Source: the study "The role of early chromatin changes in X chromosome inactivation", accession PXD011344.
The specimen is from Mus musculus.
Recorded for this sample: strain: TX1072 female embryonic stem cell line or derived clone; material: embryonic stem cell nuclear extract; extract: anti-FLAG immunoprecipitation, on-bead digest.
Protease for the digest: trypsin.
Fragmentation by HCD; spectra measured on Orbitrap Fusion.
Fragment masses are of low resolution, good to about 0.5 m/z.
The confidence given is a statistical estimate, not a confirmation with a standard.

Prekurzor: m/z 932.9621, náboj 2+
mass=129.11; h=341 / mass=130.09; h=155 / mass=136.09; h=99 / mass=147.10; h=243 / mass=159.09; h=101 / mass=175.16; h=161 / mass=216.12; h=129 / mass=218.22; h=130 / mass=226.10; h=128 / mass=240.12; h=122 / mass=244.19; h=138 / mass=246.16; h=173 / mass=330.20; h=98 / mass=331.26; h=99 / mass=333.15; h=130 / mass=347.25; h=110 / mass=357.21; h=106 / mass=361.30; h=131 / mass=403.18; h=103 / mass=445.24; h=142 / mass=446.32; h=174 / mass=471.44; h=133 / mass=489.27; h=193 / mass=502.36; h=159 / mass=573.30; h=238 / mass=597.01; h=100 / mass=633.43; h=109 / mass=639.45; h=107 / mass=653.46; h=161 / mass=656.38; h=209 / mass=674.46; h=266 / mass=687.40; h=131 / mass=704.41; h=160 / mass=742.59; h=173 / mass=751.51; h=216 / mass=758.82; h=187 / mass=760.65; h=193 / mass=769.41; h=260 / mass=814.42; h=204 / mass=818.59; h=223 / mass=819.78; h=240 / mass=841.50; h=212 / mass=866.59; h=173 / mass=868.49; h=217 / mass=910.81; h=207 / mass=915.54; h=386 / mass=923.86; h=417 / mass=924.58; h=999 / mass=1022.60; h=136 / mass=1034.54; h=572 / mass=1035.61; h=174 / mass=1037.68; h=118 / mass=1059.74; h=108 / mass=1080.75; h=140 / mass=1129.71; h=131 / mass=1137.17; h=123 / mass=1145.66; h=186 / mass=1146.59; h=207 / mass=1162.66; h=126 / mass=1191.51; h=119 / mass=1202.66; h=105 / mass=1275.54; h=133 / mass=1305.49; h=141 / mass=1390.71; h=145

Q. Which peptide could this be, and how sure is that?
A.
1) QMSKDIQPAFSADDIAK, 99%

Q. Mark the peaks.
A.
129.11 → y(1)-H2O
147.10 → y(1)
218.22 → y(2)
330.20 → b(3)-NH3
331.26 → y(3)
347.25 → b(3)
446.32 → y(4)
573.30 → b(5)-NH3
814.42 → b(7)-NH3
866.59 → y(8)
923.86 → parent-H2O^2
1034.54 → y(10)
1035.61 → y(10) isotope
1145.66 → y(11)-NH3
1146.59 → b(10)
1162.66 → y(11)
1275.54 → y(12)
1390.71 → y(13)

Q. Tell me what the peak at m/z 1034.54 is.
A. Peak m/z 1034.54 -> y(10): the last 10 residues (PAFSADDIAK), charge 1+.

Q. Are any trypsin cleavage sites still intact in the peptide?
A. 1 altogether: after K4.